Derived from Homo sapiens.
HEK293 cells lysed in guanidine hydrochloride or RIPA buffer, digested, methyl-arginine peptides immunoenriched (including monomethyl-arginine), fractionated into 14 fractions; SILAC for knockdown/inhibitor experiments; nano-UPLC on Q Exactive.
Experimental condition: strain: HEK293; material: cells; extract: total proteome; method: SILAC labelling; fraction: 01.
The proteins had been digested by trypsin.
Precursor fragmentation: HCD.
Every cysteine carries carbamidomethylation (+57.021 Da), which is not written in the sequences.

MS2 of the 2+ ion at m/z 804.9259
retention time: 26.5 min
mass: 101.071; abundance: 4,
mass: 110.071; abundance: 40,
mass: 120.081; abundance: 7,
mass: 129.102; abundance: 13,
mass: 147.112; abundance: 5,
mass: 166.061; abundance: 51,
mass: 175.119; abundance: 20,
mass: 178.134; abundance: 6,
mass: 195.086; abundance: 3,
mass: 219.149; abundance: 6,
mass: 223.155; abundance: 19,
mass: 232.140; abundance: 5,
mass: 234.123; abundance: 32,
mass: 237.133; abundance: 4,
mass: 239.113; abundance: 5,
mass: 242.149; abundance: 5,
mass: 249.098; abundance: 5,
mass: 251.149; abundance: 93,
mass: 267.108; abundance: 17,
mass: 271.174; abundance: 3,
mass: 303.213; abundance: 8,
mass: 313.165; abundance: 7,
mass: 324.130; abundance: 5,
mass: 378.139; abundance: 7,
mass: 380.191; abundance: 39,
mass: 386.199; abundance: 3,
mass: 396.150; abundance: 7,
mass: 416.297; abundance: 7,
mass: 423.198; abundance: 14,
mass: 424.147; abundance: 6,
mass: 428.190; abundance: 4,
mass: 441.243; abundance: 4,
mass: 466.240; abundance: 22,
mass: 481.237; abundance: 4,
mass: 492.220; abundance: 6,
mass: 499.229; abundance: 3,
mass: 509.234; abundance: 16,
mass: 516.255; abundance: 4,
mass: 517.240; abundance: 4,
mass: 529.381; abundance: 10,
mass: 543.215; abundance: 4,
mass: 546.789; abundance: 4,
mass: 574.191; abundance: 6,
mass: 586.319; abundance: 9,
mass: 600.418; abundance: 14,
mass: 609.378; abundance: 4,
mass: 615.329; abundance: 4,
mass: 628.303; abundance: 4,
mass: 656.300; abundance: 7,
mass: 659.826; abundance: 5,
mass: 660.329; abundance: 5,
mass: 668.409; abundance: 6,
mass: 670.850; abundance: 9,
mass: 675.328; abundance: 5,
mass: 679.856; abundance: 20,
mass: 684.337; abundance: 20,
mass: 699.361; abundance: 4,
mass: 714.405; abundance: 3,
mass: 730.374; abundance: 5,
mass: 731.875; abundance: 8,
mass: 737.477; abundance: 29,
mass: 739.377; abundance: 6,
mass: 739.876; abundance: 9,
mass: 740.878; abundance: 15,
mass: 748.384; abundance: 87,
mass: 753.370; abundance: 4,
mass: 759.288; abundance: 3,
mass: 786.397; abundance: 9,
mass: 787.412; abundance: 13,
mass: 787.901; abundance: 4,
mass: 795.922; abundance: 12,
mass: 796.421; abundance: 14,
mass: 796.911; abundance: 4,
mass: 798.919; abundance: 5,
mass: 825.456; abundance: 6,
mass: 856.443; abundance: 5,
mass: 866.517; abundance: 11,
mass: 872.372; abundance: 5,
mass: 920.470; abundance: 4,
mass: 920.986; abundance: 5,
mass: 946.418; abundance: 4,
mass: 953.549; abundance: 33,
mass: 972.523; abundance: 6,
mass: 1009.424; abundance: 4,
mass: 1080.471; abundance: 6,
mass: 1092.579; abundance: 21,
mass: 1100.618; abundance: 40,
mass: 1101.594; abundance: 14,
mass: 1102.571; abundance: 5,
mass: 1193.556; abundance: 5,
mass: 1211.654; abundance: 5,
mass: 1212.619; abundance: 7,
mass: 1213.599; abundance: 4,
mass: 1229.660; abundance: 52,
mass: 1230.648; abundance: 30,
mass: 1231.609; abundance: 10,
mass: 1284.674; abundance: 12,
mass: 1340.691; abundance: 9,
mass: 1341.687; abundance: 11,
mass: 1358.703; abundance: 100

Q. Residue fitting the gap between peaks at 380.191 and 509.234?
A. Here the gap is 129.043, a match for glutamate (E) with its residue mass of 129.043.

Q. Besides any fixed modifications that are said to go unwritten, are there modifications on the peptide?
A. Nope.

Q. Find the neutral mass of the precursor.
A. The neutral mass is 1607.837 Da, from (m/z − 1.00728) × 2.

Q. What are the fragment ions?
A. 147.112 (y1+ +K); 303.213 (y2+ +R); 416.297 (y3+ +L); 529.381 (y4+ +L); 600.418 (y5+ +A); 737.477 (y6+ +H); 866.517 (y7+ +E); 953.549 (y8+ +S); 1100.618 (y9+ +F); 1229.660 (y10+ +E); 615.329 (y10++); 1358.703 (y11+ +E); 679.856 (y11++); 748.384 (y12++ +H); 251.149 (b2+ +IH); 380.191 (b3+ +E); 509.234 (b4+ +E); 656.300 (b5+ +F); 872.372 (b7+ +SE); 1080.471 (b9+ +HA); 1193.556 (b10+ +L); 731.875 (b12++ +LR); 129.102 (y1-H2O+); 1211.654 (y10-H2O+); 1340.691 (y11-H2O+); 1341.687 (y11-NH3+); 670.850 (y11-H2O++); 739.377 (y12-H2O++); 739.876 (y12-NH3++); 223.155 (a2+); 481.237 (a4+); 628.303 (a5+); 795.922 (precursor-H2O++); 239.113 (int. HE-CO); 249.098 (int. HE-H2O); 267.108 (int. HE); 378.139 (int. HEE-H2O); 396.150 (int. HEE); 543.215 (int. HEEF); 110.071 (immonium H); 120.081 (immonium F); 796.421 (precursor-H2O++ 13C)

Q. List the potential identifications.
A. IHEEFSEHALLRK [confident]

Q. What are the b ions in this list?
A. b2, b3, b4, b5, b7, b9, b10 and b12.